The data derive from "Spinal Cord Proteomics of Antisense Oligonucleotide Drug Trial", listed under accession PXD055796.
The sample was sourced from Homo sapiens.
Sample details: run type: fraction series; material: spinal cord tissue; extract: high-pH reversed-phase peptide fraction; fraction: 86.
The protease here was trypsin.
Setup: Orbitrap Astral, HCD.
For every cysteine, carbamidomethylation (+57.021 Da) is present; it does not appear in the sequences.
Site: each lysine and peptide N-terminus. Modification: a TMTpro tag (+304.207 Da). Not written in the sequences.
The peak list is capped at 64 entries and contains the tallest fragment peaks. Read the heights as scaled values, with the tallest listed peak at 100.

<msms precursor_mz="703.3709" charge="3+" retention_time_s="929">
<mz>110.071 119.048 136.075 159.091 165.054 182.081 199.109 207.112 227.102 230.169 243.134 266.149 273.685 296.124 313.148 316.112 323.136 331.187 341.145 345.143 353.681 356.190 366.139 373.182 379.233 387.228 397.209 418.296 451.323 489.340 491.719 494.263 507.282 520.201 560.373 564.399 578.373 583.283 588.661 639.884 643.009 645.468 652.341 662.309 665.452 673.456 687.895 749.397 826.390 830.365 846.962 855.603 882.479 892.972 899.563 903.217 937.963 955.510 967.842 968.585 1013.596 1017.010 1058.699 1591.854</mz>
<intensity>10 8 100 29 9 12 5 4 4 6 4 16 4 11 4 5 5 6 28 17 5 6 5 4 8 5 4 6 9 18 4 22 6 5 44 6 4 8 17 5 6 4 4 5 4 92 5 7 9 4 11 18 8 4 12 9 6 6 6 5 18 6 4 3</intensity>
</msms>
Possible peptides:
1. LAALPENPPAIDWAYY - secure
PTMs: only the fixed ones | Precursor mass error: -2.0 ppm | Organism: Homo sapiens | Neutral mass: 2107.091 Da
Marked peaks: immonium Y = 136.075; b4 = 673.456; b3 = 560.373; immonium W = 159.091; PEN internal = 341.145; PPAID internal = 494.263; b7 = 1013.596; b2 = 489.340; y2 = 345.143; PPA internal = 266.149; y1 = 182.081; b6 = 899.563; PAIDW internal = 583.283; PPAI internal = 379.233; b1 = 418.296; PEN-H2O internal = 323.136; PE-CO internal = 199.109; PAID internal = 397.209; PE internal = 227.102; y6 = 830.365